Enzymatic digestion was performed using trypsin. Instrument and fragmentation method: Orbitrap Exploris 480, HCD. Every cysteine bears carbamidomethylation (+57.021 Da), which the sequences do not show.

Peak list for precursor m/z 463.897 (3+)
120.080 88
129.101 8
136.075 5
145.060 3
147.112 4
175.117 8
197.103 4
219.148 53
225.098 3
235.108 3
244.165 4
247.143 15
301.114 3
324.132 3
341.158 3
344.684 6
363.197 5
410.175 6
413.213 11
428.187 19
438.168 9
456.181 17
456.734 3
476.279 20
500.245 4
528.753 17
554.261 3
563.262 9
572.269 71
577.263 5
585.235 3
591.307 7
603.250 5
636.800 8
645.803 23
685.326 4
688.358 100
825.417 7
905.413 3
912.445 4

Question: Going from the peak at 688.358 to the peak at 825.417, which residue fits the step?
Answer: The separation is 137.059, consistent with histidine (H) at residue mass 137.059.

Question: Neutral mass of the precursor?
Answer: Neutral mass: 1388.669 Da; formula: (m/z − 1.00728) × 3.

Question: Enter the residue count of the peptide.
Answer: 13 residues in total.

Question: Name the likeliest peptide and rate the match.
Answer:
#1 VFSGSSHPDLSTR: 0.99

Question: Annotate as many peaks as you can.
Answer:
- imm. F, 120.080
- internal SG, 145.060
- y1, 175.117
- internal SH-CO, 197.103
- a2, 219.148
- internal SH, 225.098
- internal FS, 235.108
- b2, 247.143
- y6^2+, 344.684
- y3, 363.197
- y7^2+, 413.213
- y4, 476.279
- y9^2+, 500.245
- y10^2+, 528.753
- y11-H2O^2+, 563.262
- y11^2+, 572.269
- y5, 591.307
- y12-H2O^2+, 636.800
- y12^2+, 645.803
- y6, 688.358
- y7, 825.417
- y8, 912.445

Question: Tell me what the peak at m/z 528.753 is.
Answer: The annotation at m/z 528.753 is y10^2+, which stands for the last 10 residues (GSSHPDLSTR), charge 2+.

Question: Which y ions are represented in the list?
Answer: y1, y3, y4, y5, y6, y7, y8, y9, y10, y11 and y12.

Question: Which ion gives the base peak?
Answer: At m/z 688.358 the ion is y6, which denotes the last 6 residues (PDLSTR), charge 1+.